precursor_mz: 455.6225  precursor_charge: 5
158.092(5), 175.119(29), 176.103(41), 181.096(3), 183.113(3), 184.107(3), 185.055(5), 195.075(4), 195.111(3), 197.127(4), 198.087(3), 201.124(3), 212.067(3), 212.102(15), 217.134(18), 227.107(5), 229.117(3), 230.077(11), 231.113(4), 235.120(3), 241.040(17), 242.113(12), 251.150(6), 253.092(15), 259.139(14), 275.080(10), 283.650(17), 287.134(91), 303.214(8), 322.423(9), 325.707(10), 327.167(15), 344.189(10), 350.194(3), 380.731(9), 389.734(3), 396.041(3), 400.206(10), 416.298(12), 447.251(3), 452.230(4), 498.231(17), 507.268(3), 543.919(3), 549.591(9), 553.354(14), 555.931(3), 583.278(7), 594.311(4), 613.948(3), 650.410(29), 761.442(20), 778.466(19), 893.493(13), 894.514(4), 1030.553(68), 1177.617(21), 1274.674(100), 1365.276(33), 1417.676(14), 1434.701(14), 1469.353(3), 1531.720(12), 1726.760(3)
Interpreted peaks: y10 = 1274.674, b2 = 287.134, y8 = 1030.553, y5 = 650.410, y1 = 175.119, y9 = 1177.617, y6-NH3 = 761.442, y6 = 778.466, b4 = 498.231, int. PN = 212.102, int. HD = 253.092, y4 = 553.354, y11 = 1434.701, y11-NH3 = 1417.676, a2 = 259.139, y7 = 893.493, y3 = 416.298, y12-NH3 = 1531.720, int. DN = 230.077, y5^2 = 325.707, y8^3 = 344.189, int. NC(+57.02) = 275.080, y2 = 303.214, int. HL = 251.150, y1-NH3 = 158.092, int. LD = 229.117, int. PH = 235.120, y7^2 = 447.251, y8-NH3^2 = 507.268, int. LD-CO = 201.124, int. PN-CO = 184.107, y6^2 = 389.734
Sequences that fit:
1. (+57.02)-TQPNLDNC(+57.02)PFHDQPHLKR | 70%
2. something else | 30%
Observed mass: 2273.076 Da

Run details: Sample origin: Homo sapiens. Experimental condition: material: cerebrospinal fluid. The digesting enzyme was trypsin. Acquired on Q Exactive. The peak lists were processed by MaxQuant, which moves fragments of known charge to their 1+ m/z.